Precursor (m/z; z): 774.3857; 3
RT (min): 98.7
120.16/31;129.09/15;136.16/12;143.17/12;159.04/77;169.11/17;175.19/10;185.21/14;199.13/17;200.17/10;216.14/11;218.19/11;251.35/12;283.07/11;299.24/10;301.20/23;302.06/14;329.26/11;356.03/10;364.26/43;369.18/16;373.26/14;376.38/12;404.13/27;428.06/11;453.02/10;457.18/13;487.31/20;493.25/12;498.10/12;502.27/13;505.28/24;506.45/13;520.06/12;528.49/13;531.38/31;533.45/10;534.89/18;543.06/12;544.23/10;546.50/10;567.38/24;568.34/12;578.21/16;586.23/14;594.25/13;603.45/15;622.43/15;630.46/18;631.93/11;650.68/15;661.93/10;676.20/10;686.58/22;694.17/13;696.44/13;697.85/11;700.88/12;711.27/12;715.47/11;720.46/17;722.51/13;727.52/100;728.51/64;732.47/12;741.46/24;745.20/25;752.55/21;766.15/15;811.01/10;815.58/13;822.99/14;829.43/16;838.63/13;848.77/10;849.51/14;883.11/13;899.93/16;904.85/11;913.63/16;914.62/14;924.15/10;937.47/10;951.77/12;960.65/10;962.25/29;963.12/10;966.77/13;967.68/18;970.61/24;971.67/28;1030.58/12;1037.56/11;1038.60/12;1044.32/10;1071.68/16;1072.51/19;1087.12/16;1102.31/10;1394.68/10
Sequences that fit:
#1 C(cam)GWTPYDGLTVTGWPVGTVVR	99%
Formula: C106H157N27O30S
Calculated mass: 2320.1310 Da
Mass error: +1.8 ppm
Explained intensity: 26%
Bond coverage: 12 of 20
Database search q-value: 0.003
Fragment ions: 136.16 immonium Y, 159.04 immonium W, 175.19 y1+, 218.19 b2+, 364.26 y7++, 373.26 y3+, 404.13 b3+, 505.28 b4+, 531.38 y5+, 630.46 y6+, 727.52 y7+, 913.63 y8+, 937.47 b8+, 970.61 y9+, 1071.68 y10+

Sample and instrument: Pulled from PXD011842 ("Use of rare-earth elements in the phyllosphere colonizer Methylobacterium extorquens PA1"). In terms of species, the sample is from Methylorubrum extorquens PA1. Recorded for this sample: strain: PA1; material: bacterial cells. The proteins were cleaved with trypsin. These are HCD spectra acquired on Orbitrap Fusion. Low-resolution MS/MS; allow 0.5 m/z on fragment masses.